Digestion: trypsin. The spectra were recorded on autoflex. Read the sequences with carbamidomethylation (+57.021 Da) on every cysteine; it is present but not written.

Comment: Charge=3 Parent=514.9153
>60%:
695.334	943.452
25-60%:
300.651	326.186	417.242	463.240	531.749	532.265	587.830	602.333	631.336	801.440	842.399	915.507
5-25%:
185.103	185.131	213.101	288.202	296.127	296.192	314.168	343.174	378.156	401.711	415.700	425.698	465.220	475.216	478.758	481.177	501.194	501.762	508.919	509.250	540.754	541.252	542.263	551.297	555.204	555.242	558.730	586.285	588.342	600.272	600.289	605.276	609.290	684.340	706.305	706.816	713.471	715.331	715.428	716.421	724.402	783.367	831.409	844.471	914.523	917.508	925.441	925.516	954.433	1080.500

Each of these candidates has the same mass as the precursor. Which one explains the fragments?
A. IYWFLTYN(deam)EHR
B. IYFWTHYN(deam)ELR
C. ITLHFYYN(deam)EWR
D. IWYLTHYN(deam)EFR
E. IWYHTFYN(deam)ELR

Answer: E
Matched ions (b and y): 4 for A, 5 for B, 2 for C, 4 for D and 12 for E.

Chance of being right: 0.99
Peak assignments: {"288.202": "y2", "300.651": "b4(2+)", "415.700": "b6-H2O(2+)", "417.242": "y3", "463.240": "b3", "508.919": "prec-H2O(3+)", "509.250": "prec-NH3(3+)", "531.749": "y8-H2O(2+)", "532.265": "y4", "540.754": "y8(2+)", "555.204": "internal-FYN(deam)E", "555.242": "b8-NH3(2+)", "600.289": "b4", "695.334": "y5", "706.816": "y10-NH3(2+)", "715.331": "y10(2+)", "842.399": "y6", "925.441": "y7-H2O", "943.452": "y7", "1080.500": "y8"}